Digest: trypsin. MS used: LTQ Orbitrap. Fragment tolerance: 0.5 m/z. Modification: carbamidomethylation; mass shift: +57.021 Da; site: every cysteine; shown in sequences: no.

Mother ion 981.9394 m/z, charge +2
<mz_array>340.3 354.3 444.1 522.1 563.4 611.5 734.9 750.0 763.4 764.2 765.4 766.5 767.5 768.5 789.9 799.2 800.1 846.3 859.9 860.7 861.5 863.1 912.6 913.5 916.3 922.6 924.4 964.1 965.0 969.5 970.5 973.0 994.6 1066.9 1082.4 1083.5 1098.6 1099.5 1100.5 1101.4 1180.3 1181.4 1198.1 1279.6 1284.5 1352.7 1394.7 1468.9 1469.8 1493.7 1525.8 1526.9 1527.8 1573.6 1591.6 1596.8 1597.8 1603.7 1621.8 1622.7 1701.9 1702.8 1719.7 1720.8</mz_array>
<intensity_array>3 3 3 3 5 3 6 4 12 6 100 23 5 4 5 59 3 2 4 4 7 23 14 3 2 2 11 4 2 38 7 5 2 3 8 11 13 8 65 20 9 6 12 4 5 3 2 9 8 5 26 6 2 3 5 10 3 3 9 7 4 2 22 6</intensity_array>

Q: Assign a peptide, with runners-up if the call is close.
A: S[Phospho]AQAGPSWEGFPGPAAQPK
Estimated confidence: very high, 99%
Close rivals: none in contention

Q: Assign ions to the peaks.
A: 340.3 b4-98, 354.3 y3-18, 611.5 y6, 734.9 y14^2+, 763.4 y15^2+, 765.4 y8, 766.5 y8 isotope, 799.2 y16^2+, 863.1 y17^2+, 912.6 y9, 913.5 y9 isotope, 969.5 y10, 970.5 y10 isotope, 973.0 precursor-18^2+, 1098.6 y11, 1099.5 y11 isotope, 1100.5 b11-98, 1101.4 b11-98 isotope, 1284.5 y12, 1352.7 b13, 1468.9 y14, 1469.8 y14 isotope, 1493.7 b16-98, 1525.8 y15, 1526.9 y15 isotope, 1573.6 b16-18, 1591.6 b16, 1596.8 y16, 1597.8 y16 isotope, 1621.8 b17-98, 1622.7 b17-98 isotope, 1719.7 b17, 1720.8 b17 isotope

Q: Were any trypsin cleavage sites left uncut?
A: The peptide contains none.

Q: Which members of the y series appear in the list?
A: y6, y8, y9, y10, y11, y12, y14, y15, y16 and y17.

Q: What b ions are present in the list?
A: b13, b16 and b17.

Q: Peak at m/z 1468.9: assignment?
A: Assignment for m/z 1468.9: y14, i.e. the last 14 residues (PSWEGFPGPAAQPK), charge 1+.